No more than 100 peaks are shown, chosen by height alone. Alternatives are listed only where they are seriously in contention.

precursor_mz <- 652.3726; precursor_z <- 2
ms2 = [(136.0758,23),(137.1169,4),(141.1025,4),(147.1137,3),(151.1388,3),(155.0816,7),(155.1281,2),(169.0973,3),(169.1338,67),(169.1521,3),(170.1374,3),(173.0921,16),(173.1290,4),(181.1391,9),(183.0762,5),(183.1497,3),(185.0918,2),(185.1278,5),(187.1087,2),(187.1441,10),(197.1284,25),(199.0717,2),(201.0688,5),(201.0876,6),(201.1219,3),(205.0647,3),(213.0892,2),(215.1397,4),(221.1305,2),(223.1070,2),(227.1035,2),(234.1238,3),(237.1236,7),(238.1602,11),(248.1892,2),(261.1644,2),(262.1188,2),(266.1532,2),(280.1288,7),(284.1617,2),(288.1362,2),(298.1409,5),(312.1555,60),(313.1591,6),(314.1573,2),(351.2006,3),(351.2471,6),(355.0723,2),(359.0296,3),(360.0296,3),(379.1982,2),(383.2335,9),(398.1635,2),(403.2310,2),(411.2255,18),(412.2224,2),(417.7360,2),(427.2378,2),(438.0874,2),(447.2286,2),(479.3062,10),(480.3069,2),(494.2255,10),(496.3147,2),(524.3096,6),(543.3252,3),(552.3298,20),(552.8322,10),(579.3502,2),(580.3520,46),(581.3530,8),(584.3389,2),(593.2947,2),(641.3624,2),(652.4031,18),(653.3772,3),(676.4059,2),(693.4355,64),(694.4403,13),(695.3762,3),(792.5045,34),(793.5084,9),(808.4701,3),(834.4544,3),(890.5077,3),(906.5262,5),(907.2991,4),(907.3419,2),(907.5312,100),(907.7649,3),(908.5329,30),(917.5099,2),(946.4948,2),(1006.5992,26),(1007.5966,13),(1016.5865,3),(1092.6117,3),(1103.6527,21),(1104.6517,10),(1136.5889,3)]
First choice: EAPVDVLTQIGR[+6.0201]
Assignment confidence: almost certain, 99%
Monoisotopic mass: 1302.7239 Da | Mass error: +5.2 ppm | Cleavages seen: 10 of 11 | Taxon: Homo sapiens | Neutral mass: 1302.731 Da | Residues whose order the peaks leave open: E1-A2
Interpreted peaks: 141.10 (internal AP-28), 169.10 (internal AP), 169.13 (internal PV-28), 170.14 (internal PV-28 13C), 173.09 (a2), 181.14 (y1), 183.08 (b2-18), 187.14 (internal LT-28), 197.13 (internal PV), 201.09 (b2), 215.14 (internal LT), 238.16 (y2), 280.13 (b3-18), 298.14 (b3), 312.16 (internal PVD), 313.16 (internal PVD 13C), 351.25 (y3), 379.20 (b4-18), 411.23 (internal PVDV), 479.31 (y4), 480.31 (y4 13C), 494.23 (b5-18), 524.31 (internal PVDVL), 543.33 (y10-18(2+)), 552.33 (y10(2+)), 552.83 (y10(2+) 13C), 580.35 (y5), 581.35 (y5 13C), 593.29 (b6-18), 676.41 (y6-17), 693.44 (y6), 694.44 (y6 13C), 792.50 (y7), 793.51 (y7 13C), 890.51 (y8-17), 907.53 (y8), 908.53 (y8 13C), 1006.60 (y9), 1007.60 (y9 13C), 1103.65 (y10), 1104.65 (y10 13C)

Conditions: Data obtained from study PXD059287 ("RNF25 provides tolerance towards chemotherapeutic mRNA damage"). The sample analysed here came from Homo sapiens. The sample: strain: HAP1; material: cells; dose: 5 µM; time: 4 hours; extract: diGly (ubiquitin remnant) peptide enrichment. Digestion was done with trypsin. Data were collected with HCD fragmentation on Q Exactive Plus.